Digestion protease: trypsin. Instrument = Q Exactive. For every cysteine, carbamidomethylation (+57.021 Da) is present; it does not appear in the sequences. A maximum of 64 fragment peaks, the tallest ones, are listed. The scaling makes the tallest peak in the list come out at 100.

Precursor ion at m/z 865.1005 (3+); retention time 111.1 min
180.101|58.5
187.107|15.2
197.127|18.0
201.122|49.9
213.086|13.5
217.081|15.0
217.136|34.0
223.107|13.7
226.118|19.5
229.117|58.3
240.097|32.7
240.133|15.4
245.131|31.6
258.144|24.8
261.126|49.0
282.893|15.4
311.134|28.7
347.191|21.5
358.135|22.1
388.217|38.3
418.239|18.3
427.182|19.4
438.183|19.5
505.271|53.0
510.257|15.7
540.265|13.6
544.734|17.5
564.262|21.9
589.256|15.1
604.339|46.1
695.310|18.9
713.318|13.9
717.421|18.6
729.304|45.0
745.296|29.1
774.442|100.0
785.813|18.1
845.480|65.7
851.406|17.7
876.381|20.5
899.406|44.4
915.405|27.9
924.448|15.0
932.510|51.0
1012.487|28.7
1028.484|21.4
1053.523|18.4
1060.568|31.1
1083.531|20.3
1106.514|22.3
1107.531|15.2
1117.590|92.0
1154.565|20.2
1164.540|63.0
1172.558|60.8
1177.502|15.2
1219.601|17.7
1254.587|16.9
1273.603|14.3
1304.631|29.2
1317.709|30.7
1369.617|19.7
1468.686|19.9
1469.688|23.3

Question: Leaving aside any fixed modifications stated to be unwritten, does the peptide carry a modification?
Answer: No, none to report.

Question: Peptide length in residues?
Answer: It contains 25 residues.

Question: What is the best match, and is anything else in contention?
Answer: {"EQAQQQYTEAVSLGQSAGIVSSVGR": 0.99}

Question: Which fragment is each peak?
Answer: 240.097 (b2-H2O), 240.133 (internal AVS-H2O), 258.144 (internal AVS), 311.134 (b3-H2O), 418.239 (y4), 505.271 (y5), 604.339 (y6), 695.310 (b6-H2O), 713.318 (b6), 717.421 (y7), 774.442 (y8), 845.480 (y9), 876.381 (b7), 932.510 (y10), 1060.568 (y11), 1117.590 (y12), 1177.502 (b10), 1317.709 (y14)

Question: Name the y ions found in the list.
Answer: y4, y5, y6, y7, y8, y9, y10, y11, y12 and y14.